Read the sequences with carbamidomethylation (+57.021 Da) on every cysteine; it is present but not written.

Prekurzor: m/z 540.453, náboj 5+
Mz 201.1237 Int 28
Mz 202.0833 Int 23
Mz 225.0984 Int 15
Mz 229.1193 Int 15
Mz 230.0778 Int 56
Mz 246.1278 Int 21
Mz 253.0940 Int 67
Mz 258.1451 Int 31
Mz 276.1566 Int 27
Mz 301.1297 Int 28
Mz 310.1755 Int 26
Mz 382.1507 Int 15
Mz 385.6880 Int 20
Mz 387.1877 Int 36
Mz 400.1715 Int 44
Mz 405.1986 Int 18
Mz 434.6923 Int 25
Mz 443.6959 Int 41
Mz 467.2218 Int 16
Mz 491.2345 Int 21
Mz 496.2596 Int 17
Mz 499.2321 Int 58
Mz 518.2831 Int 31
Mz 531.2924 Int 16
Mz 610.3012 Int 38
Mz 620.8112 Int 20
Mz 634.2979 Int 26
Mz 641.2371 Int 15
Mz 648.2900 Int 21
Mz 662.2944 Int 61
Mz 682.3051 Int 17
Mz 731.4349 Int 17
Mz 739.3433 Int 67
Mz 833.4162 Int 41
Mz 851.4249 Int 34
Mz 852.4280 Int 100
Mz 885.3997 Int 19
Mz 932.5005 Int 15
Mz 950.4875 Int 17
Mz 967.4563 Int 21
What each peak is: 201.1237 [int(SI)], 225.0984 [a2], 229.1193 [int(ID)], 253.0940 [b2], 258.1451 [y2-H2O], 276.1566 [y2], 301.1297 [int(YH)], 382.1507 [b3-H2O], 385.6880 [y6 2+], 387.1877 [y3-H2O], 405.1986 [y3], 434.6923 [b7-H2O 2+], 443.6959 [b7 2+], 491.2345 [b8-H2O 2+], 499.2321 [b4], 518.2831 [y4], 620.8112 [b10 2+], 634.2979 [a5], 648.2900 [y10 2+], 662.2944 [b5], 885.3997 [y7]
Best match: HDFVYHSIIQYHCIDDHIEEK - 99%
Modifications: only the fixed ones | Theoretical neutral mass: 2697.2282 Da | Cleavages seen: 11 of 20 | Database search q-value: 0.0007 | Observed mass: 2697.229 Da | Stretches of unproven order: H1-D2, F3-V4, H6-S7, I8-Q10, H12-I14, D16-H17, E20-K21

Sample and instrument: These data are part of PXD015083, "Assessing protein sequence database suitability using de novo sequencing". Sample conditions: organism: Leucoraja erinacea (little skate); material: ampullae of Lorenzini hydrogel; extract: tryptic digest, MCX solid phase extraction. Enzymatic digestion was performed using trypsin. Precursors were fragmented using HCD.